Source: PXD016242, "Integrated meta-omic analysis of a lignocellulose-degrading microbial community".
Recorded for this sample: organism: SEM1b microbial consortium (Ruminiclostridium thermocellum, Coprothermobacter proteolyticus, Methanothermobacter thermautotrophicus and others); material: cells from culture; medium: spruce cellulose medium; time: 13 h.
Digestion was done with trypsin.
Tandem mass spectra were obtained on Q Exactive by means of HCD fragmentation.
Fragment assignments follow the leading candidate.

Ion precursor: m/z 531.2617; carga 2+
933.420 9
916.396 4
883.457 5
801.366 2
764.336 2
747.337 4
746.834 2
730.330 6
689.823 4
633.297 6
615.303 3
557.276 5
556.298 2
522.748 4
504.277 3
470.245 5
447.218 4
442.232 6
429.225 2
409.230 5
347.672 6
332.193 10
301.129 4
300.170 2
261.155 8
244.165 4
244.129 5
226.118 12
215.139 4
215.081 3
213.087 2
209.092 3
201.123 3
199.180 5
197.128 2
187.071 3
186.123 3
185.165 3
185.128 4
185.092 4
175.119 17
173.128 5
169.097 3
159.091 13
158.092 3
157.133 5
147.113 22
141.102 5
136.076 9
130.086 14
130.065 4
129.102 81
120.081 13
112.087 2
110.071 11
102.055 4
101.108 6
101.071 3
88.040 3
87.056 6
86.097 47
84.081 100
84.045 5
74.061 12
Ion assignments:
mz,ion
147.113,y1
261.155,y2
332.193,y3
447.218,y4
633.297,y5
933.420,y8
186.123,b2
429.225,b4
615.303,b5
730.330,b6
801.366,b7
129.102,y1-H2O
130.086,y1-NH3
244.129,y2-NH3
916.396,y8-NH3
169.097,b2-NH3
226.118,b3-NH3
101.108,a1
522.748,precursor-NH3++
301.129,int GGW
84.081,K-NH3 immonium
87.056,N immonium
88.040,D immonium
159.091,W immonium
Match: KGGWWDANK
Reliability: 99%
Other possibilities: none in contention
Modified residues: none; Elemental formula: C49H68N14O13; Mass error: -0.2 ppm; Explained intensity: 58%; Protein's organism: Acetivibrio thermocellus; Precursor neutral mass: 1060.509 Da